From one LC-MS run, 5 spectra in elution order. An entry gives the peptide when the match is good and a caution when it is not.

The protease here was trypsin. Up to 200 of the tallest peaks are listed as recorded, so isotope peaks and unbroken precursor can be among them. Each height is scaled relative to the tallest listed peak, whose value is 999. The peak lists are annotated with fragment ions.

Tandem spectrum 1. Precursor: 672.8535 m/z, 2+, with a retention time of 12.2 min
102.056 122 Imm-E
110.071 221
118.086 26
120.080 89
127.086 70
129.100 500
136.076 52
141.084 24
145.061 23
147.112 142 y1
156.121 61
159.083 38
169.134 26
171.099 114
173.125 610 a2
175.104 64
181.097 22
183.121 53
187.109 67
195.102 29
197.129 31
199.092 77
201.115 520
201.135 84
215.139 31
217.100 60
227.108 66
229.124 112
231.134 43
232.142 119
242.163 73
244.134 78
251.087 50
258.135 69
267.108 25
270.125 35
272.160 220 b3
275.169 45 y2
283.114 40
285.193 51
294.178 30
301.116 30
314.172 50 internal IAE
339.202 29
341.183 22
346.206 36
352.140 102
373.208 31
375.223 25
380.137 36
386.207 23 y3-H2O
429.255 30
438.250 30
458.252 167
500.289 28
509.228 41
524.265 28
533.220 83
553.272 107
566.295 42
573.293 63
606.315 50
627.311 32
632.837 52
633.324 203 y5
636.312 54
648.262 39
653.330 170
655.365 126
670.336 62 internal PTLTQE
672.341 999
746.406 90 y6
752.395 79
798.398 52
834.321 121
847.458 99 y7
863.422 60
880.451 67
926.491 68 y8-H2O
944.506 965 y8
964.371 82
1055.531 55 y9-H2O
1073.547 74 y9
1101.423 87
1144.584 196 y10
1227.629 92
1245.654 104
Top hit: SIAEPTLTQEQK
Assignment confidence: 99%
Peptide ends: one end was not made by the enzyme

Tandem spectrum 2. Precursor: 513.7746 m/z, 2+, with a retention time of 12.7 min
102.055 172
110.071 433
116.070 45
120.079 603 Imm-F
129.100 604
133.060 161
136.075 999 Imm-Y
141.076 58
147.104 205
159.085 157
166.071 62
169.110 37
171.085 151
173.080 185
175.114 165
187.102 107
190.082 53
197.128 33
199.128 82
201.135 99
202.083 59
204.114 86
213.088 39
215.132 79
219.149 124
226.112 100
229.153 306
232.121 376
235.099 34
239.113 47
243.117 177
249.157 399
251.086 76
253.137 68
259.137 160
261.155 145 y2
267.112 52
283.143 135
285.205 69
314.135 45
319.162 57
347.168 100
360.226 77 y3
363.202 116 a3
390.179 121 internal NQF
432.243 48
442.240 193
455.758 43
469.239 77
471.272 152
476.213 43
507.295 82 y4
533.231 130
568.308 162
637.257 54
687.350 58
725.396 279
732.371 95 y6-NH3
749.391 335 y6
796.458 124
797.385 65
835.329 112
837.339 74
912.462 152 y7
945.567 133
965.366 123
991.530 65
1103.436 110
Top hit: LYNQFVNK with an M+1 precursor
Assignment confidence: 80%

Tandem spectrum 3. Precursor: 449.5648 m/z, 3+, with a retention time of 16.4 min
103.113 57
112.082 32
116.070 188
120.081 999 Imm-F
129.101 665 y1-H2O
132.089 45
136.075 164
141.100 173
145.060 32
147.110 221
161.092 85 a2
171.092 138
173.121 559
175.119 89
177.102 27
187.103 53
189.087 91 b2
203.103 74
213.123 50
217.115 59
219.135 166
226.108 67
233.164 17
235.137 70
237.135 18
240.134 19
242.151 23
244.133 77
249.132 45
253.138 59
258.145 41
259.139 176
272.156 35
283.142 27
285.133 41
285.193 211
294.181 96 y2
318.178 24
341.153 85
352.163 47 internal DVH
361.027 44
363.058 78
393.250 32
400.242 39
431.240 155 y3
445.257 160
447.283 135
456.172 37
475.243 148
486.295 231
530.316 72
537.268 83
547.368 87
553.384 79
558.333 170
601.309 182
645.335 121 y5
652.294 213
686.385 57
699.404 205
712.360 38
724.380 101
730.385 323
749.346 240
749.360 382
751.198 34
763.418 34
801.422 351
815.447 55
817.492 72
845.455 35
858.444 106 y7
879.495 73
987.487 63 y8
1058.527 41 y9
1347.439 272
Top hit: STVAENVDVHFK with an M+1 precursor
Assignment confidence: 99%

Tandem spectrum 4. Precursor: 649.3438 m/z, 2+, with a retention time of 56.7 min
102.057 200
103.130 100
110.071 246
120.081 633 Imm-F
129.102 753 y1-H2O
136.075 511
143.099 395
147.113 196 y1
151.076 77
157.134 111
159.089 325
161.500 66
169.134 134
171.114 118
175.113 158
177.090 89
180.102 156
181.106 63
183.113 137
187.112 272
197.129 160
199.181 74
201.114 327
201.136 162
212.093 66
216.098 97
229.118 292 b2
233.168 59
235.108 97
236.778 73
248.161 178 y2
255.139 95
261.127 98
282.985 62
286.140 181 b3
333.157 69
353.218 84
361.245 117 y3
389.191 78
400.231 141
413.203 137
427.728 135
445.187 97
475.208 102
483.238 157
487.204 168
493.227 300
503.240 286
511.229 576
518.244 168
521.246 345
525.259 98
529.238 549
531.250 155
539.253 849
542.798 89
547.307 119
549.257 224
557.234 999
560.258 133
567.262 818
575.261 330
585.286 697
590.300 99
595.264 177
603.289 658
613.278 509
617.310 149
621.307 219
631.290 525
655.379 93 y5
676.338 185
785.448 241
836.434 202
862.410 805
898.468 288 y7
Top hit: LDGLNEFFITK with an M+1 precursor
Assignment confidence: 85%

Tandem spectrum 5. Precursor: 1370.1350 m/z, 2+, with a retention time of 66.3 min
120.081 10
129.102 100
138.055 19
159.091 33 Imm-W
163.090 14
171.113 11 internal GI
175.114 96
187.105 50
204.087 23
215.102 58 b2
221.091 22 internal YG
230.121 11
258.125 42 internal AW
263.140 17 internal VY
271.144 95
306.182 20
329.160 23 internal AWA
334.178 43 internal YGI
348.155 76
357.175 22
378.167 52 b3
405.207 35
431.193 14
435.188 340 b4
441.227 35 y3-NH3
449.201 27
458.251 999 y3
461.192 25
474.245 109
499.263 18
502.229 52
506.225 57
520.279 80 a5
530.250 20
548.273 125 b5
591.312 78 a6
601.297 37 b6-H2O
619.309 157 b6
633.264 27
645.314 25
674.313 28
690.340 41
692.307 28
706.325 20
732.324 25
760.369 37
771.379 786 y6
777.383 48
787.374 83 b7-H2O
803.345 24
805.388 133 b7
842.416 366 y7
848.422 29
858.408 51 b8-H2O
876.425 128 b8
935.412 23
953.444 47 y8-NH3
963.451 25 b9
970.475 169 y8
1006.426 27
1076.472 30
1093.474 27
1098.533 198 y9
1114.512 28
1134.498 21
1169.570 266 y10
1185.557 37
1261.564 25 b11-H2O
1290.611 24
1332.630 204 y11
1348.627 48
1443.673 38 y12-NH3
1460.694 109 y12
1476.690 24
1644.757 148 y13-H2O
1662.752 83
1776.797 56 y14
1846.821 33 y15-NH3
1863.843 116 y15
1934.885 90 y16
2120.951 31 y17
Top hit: DVYGIAWASNW[Oxidation]QYAQQAPTDPWR
Assignment confidence: 75%